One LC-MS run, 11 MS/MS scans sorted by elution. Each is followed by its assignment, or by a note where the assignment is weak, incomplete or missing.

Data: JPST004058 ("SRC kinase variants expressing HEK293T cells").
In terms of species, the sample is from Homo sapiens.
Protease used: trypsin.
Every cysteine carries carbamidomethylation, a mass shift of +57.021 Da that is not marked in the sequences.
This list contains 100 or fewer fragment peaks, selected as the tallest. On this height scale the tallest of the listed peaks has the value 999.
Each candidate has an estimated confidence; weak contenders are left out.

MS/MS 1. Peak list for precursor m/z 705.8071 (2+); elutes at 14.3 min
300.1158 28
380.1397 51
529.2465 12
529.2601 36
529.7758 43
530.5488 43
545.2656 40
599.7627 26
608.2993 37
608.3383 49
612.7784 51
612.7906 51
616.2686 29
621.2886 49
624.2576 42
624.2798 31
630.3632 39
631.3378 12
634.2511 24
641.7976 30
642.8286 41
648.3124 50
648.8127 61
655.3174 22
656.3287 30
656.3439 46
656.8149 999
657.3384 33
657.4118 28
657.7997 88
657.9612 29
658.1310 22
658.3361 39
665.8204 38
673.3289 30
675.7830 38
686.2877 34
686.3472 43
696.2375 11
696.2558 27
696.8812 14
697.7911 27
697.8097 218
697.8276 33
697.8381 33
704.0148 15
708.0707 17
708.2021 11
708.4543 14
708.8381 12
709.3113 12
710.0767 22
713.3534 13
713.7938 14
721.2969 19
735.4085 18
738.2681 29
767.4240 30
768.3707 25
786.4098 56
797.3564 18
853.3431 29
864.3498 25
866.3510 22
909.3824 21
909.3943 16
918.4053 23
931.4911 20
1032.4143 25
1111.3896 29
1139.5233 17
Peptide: ADS(+79.97)DRIQPSADR (90%)
Mods: phosphorylation on S3; Elemental formula: C52H88N19O25P; Monoisotopic mass: 1409.5936 Da; Mass error: +4.3 ppm; Taxon: Homo sapiens
Assigned peaks:
545.2656 y5
612.7784 y10²⁺
621.2886 y11-H3PO4²⁺
655.3174 y6-H2O
656.8149 p-H3PO4²⁺
673.3289 y6
738.2681 b6
768.3707 b7-H3PO4
786.4098 y7
866.3510 b7
1032.4143 b9-H2O

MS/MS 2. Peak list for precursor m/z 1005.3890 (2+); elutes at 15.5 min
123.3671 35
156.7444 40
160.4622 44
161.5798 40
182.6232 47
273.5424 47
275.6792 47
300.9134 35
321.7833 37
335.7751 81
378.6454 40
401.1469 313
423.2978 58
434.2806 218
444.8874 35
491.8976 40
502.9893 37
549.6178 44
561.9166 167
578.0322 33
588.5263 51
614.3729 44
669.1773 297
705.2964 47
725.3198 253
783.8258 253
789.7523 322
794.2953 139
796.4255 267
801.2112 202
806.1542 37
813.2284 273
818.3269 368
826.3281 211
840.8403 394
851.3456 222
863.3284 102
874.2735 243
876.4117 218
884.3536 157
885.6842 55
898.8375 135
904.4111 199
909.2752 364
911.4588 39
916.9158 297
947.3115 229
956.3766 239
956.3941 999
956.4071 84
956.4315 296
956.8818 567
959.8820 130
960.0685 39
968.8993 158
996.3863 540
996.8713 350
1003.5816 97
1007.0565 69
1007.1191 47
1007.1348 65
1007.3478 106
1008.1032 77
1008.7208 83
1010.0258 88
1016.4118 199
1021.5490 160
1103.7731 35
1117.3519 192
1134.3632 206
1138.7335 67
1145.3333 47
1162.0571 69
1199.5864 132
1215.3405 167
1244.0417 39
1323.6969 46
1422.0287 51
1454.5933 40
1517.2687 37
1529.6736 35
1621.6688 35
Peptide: DVDDGSGS(+79.97)PHSPHQLSS(+79.97)K (15%); alternatively DVDDGS(+79.97)GSPHSPHQLSS(+79.97)K (10%); alternatively DVDDGSGSPHS(+79.97)PHQLSS(+79.97)K (10%); alternatively DVDDGSGS(+79.97)PHSPHQLS(+79.97)SK (5%)
Assigned peaks under the best match:
401.1469 y3
813.2284 b8
840.8403 y15²⁺
876.4117 y7
956.3941 p-H3PO4²⁺
996.3863 p-H2O²⁺
996.8713 p-NH3²⁺
1134.3632 b11

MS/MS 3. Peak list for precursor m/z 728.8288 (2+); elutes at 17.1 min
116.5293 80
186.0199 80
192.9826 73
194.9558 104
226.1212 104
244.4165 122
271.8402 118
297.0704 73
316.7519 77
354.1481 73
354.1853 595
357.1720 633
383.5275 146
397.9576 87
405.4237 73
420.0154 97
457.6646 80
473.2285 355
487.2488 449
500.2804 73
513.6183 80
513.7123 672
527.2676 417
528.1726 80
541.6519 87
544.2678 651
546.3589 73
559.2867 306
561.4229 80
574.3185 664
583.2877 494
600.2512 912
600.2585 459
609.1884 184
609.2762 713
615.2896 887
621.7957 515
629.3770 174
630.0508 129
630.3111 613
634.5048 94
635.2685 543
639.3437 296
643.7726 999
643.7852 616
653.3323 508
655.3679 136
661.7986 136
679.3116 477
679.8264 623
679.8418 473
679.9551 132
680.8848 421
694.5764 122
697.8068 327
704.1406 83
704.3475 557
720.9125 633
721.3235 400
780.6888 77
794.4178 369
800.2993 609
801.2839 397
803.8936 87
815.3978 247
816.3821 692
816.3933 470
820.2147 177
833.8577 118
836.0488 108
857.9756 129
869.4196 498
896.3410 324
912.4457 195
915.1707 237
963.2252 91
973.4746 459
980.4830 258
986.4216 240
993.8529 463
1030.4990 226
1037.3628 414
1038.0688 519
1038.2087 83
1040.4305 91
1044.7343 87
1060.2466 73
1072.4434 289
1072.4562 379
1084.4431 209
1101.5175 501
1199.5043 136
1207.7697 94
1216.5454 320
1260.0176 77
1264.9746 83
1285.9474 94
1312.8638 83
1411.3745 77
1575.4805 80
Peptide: VASAGSAISNAS(+79.97)GER (95%)
Mods: phosphorylation on S12; Elemental formula: C54H94N19O26P; Monoisotopic mass: 1455.6355 Da; Mass error: +5.2 ppm; Taxon: Homo sapiens
Assigned peaks:
473.2285 b6
528.1726 y4
544.2678 b7
600.2585 y12²⁺
615.2896 y6-H3PO4
630.3111 y14-H3PO4²⁺
635.2685 y13-NH3²⁺
639.3437 b8-H2O
643.7726 y13²⁺
679.8418 p-H3PO4²⁺
800.2993 y7
815.3978 y8-H3PO4
896.3410 y8-NH3
912.4457 b11-NH3
973.4746 y10-H3PO4
1030.4990 y11-H3PO4
1101.5175 y12-H3PO4
1199.5043 y12

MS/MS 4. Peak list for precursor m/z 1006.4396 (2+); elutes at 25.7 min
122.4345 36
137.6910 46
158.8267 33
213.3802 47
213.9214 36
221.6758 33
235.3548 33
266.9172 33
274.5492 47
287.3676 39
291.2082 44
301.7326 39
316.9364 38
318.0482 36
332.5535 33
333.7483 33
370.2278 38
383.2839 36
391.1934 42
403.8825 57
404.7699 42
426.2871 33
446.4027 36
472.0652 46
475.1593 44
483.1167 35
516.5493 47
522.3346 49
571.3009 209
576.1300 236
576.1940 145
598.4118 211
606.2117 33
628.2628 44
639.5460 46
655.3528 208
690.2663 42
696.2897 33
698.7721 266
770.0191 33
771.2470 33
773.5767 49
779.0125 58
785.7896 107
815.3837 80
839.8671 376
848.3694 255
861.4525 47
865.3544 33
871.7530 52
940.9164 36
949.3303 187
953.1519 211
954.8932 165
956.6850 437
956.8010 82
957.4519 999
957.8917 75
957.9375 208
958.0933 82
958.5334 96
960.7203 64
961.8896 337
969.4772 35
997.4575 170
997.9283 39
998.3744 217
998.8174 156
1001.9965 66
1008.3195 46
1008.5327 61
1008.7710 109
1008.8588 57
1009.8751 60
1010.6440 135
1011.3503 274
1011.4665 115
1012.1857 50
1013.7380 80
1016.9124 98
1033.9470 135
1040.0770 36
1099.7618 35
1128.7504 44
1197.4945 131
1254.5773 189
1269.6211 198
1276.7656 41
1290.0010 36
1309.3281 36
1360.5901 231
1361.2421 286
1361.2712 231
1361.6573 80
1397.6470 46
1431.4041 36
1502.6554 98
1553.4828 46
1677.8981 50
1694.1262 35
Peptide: KVEVDGSLS(+79.97)DSHVS(+79.97)PPAK (20%); alternatively KVEVDGS(+79.97)LSDSHVS(+79.97)PPAK (20%); alternatively ASSEEDDHNRVLS(+79.97)KGMR selected as M+1 (10%); alternatively KVEVDGSLSDS(+79.97)HVS(+79.97)PPAK (5%)
Assigned peaks under the best match:
571.3009 b5
815.3837 y7
957.4519 p-H3PO4²⁺
997.9283 p-NH3²⁺
1197.4945 b11
1502.6554 b14-H3PO4

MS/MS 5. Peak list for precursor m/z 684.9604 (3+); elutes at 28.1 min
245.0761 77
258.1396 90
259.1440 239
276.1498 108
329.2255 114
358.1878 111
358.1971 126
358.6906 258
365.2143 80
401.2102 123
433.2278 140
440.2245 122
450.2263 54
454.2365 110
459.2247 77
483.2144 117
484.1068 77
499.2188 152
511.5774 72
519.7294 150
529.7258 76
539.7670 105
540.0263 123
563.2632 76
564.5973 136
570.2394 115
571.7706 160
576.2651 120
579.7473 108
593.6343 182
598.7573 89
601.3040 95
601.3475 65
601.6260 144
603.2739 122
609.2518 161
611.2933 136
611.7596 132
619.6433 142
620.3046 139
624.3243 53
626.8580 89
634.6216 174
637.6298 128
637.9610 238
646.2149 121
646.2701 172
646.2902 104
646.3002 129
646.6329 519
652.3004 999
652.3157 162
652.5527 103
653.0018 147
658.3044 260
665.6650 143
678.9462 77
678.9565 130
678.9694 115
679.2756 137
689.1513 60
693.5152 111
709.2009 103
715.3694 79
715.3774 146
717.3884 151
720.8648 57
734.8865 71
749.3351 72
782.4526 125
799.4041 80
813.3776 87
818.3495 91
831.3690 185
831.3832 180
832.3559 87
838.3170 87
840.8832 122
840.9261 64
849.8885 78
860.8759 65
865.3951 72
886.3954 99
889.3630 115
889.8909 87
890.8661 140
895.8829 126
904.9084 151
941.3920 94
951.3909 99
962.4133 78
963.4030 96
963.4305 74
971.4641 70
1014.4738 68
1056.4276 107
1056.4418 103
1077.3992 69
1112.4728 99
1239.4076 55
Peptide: LDRS(+79.97)FLEDT(+79.97)TPARDEK (60%); alternatively LDRS(+79.97)FLEDTT(+79.97)PARDEK (40%)
Taxon: Homo sapiens
Assigned peaks under the best match:
358.1878 y6²⁺
440.2245 int. PARD
450.2263 y8-H3PO4²⁺
454.2365 b4-H3PO4
499.2188 y8²⁺
570.2394 b9-H3PO4²⁺
601.3040 b5-H3PO4
652.3004 p-H3PO4³⁺
678.9565 p-H2O³⁺
679.2756 p-NH3³⁺
715.3694 y6
799.4041 y7-NH3
889.3630 b14²⁺
904.9084 b15-H3PO4²⁺
1014.4738 y9-H3PO4
1056.4418 b8
1112.4728 y9

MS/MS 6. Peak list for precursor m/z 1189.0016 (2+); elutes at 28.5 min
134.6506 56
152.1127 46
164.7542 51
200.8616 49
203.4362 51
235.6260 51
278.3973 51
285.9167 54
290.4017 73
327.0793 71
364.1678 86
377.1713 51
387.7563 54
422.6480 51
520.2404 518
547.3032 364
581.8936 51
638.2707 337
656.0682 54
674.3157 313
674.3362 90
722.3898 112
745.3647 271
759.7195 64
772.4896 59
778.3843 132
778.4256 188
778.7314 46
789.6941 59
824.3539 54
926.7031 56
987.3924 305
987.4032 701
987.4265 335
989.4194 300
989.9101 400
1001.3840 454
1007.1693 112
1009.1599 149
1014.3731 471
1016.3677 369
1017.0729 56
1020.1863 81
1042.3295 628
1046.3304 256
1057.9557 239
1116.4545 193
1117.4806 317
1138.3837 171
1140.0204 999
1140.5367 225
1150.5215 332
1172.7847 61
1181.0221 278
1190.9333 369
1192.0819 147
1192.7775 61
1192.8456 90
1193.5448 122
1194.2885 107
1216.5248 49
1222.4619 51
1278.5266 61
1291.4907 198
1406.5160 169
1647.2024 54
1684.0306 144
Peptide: SPAYTPQNLDSES(+79.97)ESGSSIAEK (30%); alternatively SPAYTPQNLDS(+79.97)ESESGSSIAEK (25%)
Assigned peaks under the best match:
520.2404 b5
547.3032 y5
674.3362 y7-NH3
745.3647 b7
778.3843 y8
1140.0204 p-H3PO4²⁺

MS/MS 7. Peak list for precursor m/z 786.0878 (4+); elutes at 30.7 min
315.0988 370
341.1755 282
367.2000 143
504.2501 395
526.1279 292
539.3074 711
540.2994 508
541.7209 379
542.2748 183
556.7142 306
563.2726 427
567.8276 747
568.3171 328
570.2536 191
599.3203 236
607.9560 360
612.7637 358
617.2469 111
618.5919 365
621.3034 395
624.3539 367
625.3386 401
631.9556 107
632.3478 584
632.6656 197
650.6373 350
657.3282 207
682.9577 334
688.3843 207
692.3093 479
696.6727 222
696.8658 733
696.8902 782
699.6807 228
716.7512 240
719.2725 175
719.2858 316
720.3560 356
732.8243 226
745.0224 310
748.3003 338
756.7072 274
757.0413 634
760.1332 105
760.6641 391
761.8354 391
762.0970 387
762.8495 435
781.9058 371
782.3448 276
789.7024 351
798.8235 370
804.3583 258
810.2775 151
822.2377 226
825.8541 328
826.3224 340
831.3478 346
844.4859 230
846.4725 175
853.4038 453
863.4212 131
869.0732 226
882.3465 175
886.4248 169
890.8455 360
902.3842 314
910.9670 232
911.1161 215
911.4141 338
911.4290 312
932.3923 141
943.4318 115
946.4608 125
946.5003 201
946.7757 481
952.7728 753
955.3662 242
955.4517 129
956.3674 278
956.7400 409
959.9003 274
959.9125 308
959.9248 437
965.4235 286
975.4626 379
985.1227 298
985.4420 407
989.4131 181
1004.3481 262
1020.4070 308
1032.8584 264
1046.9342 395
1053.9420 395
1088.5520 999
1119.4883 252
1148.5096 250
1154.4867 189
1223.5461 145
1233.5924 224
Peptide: GMAYGHIDSYGADDS(+79.97)EEEGAGPVERPPVR (50%); alternatively GMAYGHIDSY(+79.97)GADDSEEEGAGPVERPPVR (40%)
Taxon: Homo sapiens
Assigned peaks under the best match:
539.3074 y10²⁺
567.8276 y11²⁺
617.2469 b6
632.3478 y12²⁺
682.9577 y19³⁺
696.8658 y13²⁺
826.3224 b16-H3PO4²⁺
853.4038 y16-H3PO4²⁺
890.8455 b17-H3PO4²⁺
902.3842 y16²⁺
932.3923 b9
946.4608 y18-H3PO4²⁺
955.3662 b18-H3PO4²⁺
959.9125 y17²⁺
1004.3481 b18²⁺
1032.8584 b19²⁺

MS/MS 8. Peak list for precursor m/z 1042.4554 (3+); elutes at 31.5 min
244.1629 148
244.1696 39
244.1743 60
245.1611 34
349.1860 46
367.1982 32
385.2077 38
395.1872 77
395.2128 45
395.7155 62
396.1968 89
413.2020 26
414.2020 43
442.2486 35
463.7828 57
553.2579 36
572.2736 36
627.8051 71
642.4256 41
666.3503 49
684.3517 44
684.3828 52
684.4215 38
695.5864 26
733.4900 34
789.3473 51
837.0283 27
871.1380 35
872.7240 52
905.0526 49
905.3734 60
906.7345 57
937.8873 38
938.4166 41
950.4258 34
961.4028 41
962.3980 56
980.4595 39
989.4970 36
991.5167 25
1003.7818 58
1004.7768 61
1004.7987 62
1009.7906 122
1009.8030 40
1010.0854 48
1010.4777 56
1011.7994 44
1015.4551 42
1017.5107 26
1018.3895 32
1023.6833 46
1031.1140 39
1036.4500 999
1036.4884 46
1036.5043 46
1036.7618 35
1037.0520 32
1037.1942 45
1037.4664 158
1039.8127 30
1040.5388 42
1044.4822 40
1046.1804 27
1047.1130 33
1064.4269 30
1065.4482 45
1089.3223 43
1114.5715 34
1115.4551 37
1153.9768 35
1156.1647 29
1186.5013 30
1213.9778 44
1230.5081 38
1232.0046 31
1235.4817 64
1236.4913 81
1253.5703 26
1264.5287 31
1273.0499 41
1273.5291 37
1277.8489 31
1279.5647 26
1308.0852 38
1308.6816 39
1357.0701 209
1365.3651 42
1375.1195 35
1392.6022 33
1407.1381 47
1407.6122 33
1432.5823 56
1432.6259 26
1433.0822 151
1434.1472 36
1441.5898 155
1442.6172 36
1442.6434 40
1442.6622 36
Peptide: EPSVPASCAVSATYERS(+79.97)PS(+79.97)PAHLPDDPK (50%); alternatively EPSVPASCAVS(+79.97)ATYERSPS(+79.97)PAHLPDDPK (15%); alternatively EPSVPASCAVS(+79.97)ATYERS(+79.97)PSPAHLPDDPK (10%)
Assigned peaks under the best match:
244.1629 y2
385.2077 a4
395.1872 b4-H2O
413.2020 b4
553.2579 y5-H2O
666.3503 y6-H2O
684.3517 y6
980.4595 b10-H2O
989.4970 y9
1009.7906 p-H3PO4³⁺
1015.4551 y18-H3PO4²⁺
1036.4500 p-H2O³⁺
1036.7618 p-NH3³⁺
1064.4269 y18²⁺
1253.5703 y11
1264.5287 y22-NH3²⁺
1273.0499 y22²⁺
1308.0852 y24-H3PO4²⁺
1357.0701 y24²⁺
1392.6022 b26-H3PO4²⁺
1432.5823 b26-H2O²⁺
1433.0822 b26-NH3²⁺
1441.5898 b26²⁺

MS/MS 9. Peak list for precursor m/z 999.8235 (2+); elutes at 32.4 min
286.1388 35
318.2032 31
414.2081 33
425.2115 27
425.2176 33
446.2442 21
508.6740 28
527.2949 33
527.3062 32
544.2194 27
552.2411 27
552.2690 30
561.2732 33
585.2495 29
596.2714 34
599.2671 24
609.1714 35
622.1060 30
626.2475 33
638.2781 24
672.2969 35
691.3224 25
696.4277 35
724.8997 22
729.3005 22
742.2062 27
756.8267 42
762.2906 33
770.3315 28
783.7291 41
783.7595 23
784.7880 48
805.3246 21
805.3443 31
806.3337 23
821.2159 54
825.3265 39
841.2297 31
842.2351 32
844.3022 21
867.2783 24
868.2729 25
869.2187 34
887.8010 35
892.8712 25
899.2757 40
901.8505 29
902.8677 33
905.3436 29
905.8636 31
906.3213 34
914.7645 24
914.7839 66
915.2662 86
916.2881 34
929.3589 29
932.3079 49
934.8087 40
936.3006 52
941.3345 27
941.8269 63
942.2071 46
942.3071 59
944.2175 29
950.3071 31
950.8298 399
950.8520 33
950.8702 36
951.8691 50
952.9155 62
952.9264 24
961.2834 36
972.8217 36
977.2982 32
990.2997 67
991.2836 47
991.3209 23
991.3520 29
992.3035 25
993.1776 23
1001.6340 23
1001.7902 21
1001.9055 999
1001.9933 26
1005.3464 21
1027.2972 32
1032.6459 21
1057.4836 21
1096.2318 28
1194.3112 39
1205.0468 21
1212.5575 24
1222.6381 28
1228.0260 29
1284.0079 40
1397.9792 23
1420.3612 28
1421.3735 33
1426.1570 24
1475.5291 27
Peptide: GLFQDEDS(+79.97)CS(+79.97)DCSYR (98%)
Mods: phosphorylation on S8 and phosphorylation on S10; Elemental formula: C73H109N21O37P2S2; Monoisotopic mass: 1997.6210 Da; Mass error: +5.7 ppm; Taxon: Homo sapiens
Assigned peaks:
425.2115 y3
446.2442 b4
561.2732 b5
585.2495 y4
672.2969 b6-H2O
805.3443 b7
841.2297 y12²⁺
867.2783 y6
914.7645 y13²⁺
950.8298 p-H3PO4²⁺
991.3209 p-NH3²⁺
1027.2972 y7
1194.3112 y8
1420.3612 y10-H2O
1421.3735 y10-NH3

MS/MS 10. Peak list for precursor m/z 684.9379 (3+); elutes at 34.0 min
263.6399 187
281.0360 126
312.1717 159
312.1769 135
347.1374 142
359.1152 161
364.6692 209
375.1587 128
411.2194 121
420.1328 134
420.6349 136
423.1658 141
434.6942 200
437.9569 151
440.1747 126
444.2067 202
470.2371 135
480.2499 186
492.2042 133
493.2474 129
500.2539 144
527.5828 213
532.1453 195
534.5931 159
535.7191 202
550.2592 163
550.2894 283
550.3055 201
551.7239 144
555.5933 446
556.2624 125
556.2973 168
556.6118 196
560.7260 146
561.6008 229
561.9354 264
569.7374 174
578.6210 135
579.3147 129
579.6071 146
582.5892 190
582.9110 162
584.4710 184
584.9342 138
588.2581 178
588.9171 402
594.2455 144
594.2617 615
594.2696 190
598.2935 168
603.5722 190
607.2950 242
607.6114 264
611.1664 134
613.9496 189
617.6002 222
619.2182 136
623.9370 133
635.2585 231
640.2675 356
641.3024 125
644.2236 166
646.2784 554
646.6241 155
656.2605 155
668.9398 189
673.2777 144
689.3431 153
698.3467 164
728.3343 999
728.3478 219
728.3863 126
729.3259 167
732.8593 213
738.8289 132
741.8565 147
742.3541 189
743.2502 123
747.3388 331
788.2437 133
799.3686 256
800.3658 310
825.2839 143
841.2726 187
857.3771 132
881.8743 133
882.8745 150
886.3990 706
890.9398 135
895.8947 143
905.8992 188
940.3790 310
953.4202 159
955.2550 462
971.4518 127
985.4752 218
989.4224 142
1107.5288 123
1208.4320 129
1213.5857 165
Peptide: S(+79.97)SSMSS(+79.97)IDLVSASDDVHR (35%); alternatively SS(+79.97)SMSS(+79.97)IDLVSASDDVHR (25%); alternatively SSS(+79.97)MSS(+79.97)IDLVSASDDVHR (25%); alternatively SSSMS(+79.97)S(+79.97)IDLVSASDDVHR (5%)
Taxon: Homo sapiens
Assigned peaks under the best match:
263.6399 y4²⁺
312.1769 y2
364.6692 y6²⁺
434.6942 y8-H2O²⁺
493.2474 y9²⁺
598.2935 y11-H2O²⁺
607.2950 y11²⁺
641.3024 y5
698.3467 y13-H3PO4²⁺
728.3343 y6
738.8289 y13-NH3²⁺
741.8565 y14-H3PO4²⁺
742.3541 y14-H3PO4²⁺ M+1
747.3388 y13²⁺
799.3686 y7
886.3990 y8
955.2550 b8
985.4752 y9
1213.5857 y11

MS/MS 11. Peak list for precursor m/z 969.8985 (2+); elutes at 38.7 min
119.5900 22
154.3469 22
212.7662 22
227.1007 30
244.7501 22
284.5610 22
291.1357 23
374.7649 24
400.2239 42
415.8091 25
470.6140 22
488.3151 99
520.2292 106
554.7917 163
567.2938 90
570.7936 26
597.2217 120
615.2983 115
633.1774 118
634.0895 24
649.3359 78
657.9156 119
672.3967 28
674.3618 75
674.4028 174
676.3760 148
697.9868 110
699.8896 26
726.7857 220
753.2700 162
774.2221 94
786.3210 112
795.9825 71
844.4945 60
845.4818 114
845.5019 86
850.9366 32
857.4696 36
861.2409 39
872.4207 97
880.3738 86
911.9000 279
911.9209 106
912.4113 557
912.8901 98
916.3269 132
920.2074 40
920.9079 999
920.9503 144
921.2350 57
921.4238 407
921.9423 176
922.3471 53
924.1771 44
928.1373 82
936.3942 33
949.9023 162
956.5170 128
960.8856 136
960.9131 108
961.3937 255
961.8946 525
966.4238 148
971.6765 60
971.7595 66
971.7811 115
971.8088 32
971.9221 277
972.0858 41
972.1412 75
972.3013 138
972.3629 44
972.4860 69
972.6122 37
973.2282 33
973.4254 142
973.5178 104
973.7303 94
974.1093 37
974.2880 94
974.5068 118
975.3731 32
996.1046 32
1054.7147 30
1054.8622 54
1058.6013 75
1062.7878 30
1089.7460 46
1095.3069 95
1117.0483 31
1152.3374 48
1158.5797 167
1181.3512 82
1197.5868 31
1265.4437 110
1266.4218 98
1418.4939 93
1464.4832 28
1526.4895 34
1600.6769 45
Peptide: RS(+79.97)SWSS(+79.97)DEGIGEVLEK (40%); alternatively RSS(+79.97)WSS(+79.97)DEGIGEVLEK (20%); alternatively RS(+79.97)SWS(+79.97)SDEGIGEVLEK (15%); alternatively RSSWS(+79.97)S(+79.97)DEGIGEVLEK (10%)
Taxon: Homo sapiens
Assigned peaks under the best match:
488.3151 y4
597.2217 b4
674.3618 y6
726.7857 b13-H3PO4²⁺
753.2700 b6-H3PO4
920.9079 p-H3PO4²⁺
960.8856 p-H2O²⁺
961.3937 p-NH3²⁺
961.8946 p-NH3²⁺ M+1
973.5178 y9
1095.3069 b8
1152.3374 b9
1265.4437 b10